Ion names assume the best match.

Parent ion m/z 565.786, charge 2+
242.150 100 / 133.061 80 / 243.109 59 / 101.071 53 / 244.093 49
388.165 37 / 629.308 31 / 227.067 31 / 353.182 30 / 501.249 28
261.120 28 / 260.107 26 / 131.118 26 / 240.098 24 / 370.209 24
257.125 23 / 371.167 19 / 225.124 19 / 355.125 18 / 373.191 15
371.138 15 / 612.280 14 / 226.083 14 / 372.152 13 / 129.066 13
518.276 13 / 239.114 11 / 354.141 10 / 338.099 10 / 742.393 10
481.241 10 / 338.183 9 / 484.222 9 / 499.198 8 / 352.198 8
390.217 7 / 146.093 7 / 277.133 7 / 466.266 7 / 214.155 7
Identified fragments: 101.071 = imm Q, 133.061 = y1+, 214.155 = a2+, 225.124 = b2-NH3+, 242.150 = b2+, 243.109 = y2-H2O+, 244.093 = y2-NH3+, 257.125 = int QQ, 260.107 = int QM, 261.120 = y2+, 370.209 = int QQL, 371.167 = y3-H2O+, 372.152 = y3-NH3+, 373.191 = b3+, 388.165 = int QMQ, 484.222 = b4-NH3+, 501.249 = b4+, 612.280 = b5-NH3+, 629.308 = b5+, 742.393 = b6+
First choice: LQMQQLQQN
Conf.: 99%
Formula: C46H79N15O16S | Monoisotopic mass: 1129.5550 Da | Share of listed intensity explained: 70% | Bonds covered: 7 of 8 | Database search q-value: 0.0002

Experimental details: Peptides were generated by digestion with trypsin. Which fragmentation method? HCD.